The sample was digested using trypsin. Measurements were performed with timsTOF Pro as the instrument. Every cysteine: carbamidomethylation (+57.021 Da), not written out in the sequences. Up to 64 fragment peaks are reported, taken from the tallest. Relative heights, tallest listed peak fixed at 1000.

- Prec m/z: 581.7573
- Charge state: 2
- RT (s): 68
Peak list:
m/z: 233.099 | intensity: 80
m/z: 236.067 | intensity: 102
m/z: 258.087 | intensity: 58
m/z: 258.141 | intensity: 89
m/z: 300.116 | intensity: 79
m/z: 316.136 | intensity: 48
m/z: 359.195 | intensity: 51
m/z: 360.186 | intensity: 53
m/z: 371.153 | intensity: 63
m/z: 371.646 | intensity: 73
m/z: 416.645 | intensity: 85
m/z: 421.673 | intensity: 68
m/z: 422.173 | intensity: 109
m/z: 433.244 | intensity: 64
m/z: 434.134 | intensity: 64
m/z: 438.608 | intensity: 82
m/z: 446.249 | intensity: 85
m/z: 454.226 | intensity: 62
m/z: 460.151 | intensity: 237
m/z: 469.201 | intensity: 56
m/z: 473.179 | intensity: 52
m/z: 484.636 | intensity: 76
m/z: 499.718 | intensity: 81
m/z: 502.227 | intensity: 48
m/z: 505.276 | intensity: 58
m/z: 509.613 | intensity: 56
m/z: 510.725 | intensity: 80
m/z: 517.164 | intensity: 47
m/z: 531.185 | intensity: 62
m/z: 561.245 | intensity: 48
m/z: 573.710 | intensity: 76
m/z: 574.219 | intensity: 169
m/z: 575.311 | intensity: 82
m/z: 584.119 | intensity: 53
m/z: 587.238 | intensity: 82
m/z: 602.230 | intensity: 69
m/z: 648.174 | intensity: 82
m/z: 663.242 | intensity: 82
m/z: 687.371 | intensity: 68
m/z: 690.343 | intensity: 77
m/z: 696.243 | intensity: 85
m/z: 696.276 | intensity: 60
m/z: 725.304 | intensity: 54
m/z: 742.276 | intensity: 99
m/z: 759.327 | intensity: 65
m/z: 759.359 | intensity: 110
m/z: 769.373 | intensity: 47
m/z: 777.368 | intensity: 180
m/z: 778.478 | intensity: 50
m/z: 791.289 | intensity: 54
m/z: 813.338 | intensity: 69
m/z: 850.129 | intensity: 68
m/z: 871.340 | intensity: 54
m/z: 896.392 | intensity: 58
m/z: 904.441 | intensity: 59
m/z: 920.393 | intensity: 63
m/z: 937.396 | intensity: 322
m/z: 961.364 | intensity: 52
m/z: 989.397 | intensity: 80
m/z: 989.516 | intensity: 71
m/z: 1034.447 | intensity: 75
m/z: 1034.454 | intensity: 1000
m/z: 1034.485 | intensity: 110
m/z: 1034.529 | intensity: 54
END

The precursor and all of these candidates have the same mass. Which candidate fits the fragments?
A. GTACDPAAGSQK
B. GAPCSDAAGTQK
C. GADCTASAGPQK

Candidate B. Series b and y, matched ions: 1 for A, 8 for B and 3 for C.

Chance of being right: 99%
Fragment annotation:
258.141	y2-NH3+
359.195	y3-NH3+
433.244	y4+
434.134	internal CSDA
469.201	y9++
473.179	b5+
531.185	internal PCSDA
575.311	y6+
690.343	y7+
759.359	y8-H2O+
777.368	y8+
937.396	y9+
1034.454	y10+